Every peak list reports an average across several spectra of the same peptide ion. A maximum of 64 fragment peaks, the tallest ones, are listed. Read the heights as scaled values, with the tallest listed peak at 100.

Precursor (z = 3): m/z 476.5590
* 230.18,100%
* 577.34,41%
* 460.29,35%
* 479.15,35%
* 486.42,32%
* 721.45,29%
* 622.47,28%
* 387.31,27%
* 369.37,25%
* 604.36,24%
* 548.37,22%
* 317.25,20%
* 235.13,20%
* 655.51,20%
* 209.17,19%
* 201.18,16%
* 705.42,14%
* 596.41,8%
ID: TQYSFSHVPSM[Oxidation]K (prob. 60%); or something else (prob. 40%)
Ion assignments:
| m/z | ion |
|---|---|
| 577.34 | y5 |
| 317.25 | y8^3 |
| 230.18 | b2 |

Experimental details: Sample from Zea mays. Fragmented using HCD. Fragment tolerance: 0.5 m/z.